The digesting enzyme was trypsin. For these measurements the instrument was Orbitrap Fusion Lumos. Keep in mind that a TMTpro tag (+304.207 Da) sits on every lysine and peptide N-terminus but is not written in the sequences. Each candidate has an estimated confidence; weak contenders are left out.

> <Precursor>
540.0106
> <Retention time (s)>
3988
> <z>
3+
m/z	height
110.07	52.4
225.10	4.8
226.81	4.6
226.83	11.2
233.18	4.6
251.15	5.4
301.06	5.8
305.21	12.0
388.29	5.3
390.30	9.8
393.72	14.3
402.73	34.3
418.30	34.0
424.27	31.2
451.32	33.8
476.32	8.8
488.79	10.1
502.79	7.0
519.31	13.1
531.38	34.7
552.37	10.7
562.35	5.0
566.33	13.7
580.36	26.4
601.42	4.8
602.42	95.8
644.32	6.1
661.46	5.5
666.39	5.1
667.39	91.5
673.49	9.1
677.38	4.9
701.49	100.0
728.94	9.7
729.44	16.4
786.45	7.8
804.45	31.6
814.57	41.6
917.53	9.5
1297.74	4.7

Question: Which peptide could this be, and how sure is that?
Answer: IIAVIHSEK, probability 99%

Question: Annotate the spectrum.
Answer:
- b4, 701.49
- b3, 602.42
- y3, 667.39
- imm(H), 110.07
- b5, 814.57
- b2, 531.38
- y4++, 402.73
- b1, 418.30
- y1, 451.32
- y4, 804.45
- y2, 580.36
- y4-H2O++, 393.72
- whole tag, 305.21
- a1, 390.30
- y5, 917.53
- a4, 673.49
- b6++, 476.32
- y4-H2O, 786.45
- IH internal, 251.15
- y2-H2O, 562.35
- HS internal, 225.10

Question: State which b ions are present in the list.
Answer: b1, b2, b3, b4, b5 and b6.

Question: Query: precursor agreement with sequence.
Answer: Since the calculated m/z is 540.0110, the error works out to -0.7 ppm.

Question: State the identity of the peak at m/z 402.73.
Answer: m/z 402.73 = y4++; the last 4 residues (HSEK), charge 2+.

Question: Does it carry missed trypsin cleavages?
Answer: None present.